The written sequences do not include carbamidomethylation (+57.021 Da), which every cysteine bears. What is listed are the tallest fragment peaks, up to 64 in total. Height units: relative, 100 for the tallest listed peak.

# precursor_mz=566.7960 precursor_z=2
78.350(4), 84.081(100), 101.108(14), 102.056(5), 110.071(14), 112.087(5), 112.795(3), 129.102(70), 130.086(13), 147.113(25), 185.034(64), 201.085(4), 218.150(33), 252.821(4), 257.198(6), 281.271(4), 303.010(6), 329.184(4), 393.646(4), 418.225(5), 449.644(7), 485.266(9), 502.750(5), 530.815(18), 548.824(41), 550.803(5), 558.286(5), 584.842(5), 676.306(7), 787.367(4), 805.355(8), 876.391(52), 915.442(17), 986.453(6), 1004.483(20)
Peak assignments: y1 = 147.113; y2 = 218.150; y4 = 418.225; y6 = 676.306; y7 = 805.355; y8 = 876.391; y9 = 1004.483; y9(2+) = 502.750; b2 = 257.198; b8 = 915.442; y1-H2O = 129.102; y1-NH3 = 130.086; y3-H2O = 329.184; a1 = 101.108; prec-NH3(2+) = 558.286; K-NH3 immonium = 84.081; E immonium = 102.056
Rank 1: KKAEEEAEAK
Certainty: firm
Next best: none in contention
Modified residues: none | Formula: C47H81N13O19 | Mass error: +0.2 ppm | Explained intensity: 65% | Bonds covered: 7 of 9 | Taxon: Homo sapiens | Order not shown by the fragments: A7-E8

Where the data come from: Organism of origin: Homo sapiens. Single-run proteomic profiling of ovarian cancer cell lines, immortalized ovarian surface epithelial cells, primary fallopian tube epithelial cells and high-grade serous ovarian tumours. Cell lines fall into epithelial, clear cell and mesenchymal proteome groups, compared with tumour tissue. Conditions of this sample: material: high-grade serous ovarian tumour tissue; clinical group: high-grade serous ovarian cancer. The digestion used trypsin. Ion dissociation was performed by HCD.